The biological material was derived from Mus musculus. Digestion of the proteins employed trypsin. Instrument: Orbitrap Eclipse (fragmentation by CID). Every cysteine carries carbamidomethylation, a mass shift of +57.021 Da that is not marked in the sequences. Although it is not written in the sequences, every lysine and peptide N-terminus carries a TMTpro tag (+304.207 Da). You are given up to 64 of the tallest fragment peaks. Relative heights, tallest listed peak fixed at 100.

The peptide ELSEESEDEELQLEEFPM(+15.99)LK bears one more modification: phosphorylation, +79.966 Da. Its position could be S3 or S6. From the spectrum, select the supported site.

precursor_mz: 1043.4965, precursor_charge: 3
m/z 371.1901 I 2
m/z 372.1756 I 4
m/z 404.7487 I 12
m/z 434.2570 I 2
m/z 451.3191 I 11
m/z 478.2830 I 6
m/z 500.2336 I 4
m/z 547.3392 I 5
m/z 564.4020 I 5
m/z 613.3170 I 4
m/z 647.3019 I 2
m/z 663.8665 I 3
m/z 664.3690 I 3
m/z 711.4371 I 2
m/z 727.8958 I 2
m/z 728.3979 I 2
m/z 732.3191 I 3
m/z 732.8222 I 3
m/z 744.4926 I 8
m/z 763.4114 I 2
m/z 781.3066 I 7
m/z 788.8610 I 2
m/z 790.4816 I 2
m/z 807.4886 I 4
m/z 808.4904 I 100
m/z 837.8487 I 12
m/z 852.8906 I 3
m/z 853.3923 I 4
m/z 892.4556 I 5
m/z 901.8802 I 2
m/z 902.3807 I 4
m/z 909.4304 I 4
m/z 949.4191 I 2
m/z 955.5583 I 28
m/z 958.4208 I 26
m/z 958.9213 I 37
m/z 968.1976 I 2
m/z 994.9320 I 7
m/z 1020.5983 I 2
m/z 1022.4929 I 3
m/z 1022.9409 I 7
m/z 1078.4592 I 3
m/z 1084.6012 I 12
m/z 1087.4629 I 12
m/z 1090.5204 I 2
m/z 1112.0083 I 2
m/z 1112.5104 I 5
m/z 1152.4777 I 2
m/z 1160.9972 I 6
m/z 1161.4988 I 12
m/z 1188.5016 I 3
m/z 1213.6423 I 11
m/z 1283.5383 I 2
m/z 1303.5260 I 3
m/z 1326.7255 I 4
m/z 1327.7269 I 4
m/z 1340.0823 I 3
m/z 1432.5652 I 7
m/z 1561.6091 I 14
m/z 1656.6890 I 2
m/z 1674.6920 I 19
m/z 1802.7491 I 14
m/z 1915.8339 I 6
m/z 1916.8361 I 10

Site = S6; peptide = ELSEES(+79.97)EDEELQLEEFPM(+15.99)LK. The ions b4 at 763.4114 and b5 at 892.4556 fit S6 and not S3.

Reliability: 99%
Fragment assignments: y4 at 808.4904; y5 at 955.5583; b11 at 1674.6920; b12 at 1802.7491; b10 at 1561.6091; y6 at 1084.6012; y4++ at 404.7487; y1 at 451.3191; y7 at 1213.6423; b13 13C at 1916.8361; y4-CH4SO at 744.4926; b9 at 1432.5652; y5++ at 478.2830; b13 at 1915.8339; y2 at 564.4020; b5 at 892.4556; b2 at 547.3392; internal EELQ at 500.2336; y8 13C at 1327.7269; y8 at 1326.7255; internal EEL at 372.1756; b7 at 1188.5016; y8++ 13C at 664.3690; b8 at 1303.5260; y8++ at 663.8665; y9++ 13C at 728.3979; b1 at 434.2570; y4-H2O at 790.4816; y3 at 711.4371; b7-H3PO4 at 1090.5204; b4 at 763.4114; y9++ at 727.8958; y6-CH4SO at 1020.5983; b11-H2O at 1656.6890; internal ELQ at 371.1901